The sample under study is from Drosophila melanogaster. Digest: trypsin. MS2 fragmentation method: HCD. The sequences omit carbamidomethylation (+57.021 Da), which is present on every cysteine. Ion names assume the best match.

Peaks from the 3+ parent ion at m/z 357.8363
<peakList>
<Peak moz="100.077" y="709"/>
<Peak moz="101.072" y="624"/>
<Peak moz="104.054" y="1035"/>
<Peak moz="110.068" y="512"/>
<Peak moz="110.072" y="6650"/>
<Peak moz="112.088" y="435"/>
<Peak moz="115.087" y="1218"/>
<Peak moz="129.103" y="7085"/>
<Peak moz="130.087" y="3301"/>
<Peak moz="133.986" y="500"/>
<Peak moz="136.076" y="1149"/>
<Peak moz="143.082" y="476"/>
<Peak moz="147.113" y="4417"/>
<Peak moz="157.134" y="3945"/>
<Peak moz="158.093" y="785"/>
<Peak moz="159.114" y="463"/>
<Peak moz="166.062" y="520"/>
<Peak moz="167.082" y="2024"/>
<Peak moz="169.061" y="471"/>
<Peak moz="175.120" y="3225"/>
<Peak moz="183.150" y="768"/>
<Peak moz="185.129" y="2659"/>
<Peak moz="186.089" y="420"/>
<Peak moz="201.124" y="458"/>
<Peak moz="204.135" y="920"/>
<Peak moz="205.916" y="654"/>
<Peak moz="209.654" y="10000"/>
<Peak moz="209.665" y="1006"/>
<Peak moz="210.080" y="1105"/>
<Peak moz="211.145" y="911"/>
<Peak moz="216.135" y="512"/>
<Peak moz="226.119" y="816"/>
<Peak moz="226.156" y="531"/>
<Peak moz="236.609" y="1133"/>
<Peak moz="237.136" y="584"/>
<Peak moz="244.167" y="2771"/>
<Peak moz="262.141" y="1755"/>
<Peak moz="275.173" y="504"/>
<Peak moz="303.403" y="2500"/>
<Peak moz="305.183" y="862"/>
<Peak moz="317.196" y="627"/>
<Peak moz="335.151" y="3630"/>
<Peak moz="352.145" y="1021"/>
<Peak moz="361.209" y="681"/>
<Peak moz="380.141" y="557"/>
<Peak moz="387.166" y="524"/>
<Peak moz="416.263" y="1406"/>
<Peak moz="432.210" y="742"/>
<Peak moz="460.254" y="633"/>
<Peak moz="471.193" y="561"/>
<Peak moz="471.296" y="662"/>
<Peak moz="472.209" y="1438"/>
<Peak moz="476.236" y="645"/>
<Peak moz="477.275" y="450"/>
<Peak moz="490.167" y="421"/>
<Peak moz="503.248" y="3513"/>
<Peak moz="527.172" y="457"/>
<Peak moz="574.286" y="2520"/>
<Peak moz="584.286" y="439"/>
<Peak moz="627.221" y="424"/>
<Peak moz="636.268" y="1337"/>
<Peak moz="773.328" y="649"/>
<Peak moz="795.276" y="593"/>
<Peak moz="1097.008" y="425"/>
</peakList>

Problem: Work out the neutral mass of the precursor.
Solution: First m/z − 1.00728, then × 3: 1070.487 Da.

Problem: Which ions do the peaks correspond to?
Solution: 147.113 -> y1 +K; 262.141 -> y2 +D; 361.209 -> y3 +V; 476.236 -> y4 +D; 636.268 -> y5 +C; 773.328 -> y6 +H; 387.166 -> y6^2+; 185.129 -> b2 +LA; 129.103 -> y1-18; 130.087 -> y1-17; 471.193 -> y8-17^2+; 157.134 -> a2; 527.172 -> int. NHCD; 110.072 -> imm(H)

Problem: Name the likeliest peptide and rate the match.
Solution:
1. LANHCDVDK (0.99)

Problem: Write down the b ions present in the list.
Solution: b2.

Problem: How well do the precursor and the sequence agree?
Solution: From the calculated m/z, 357.8344, an error of +5.2 ppm follows.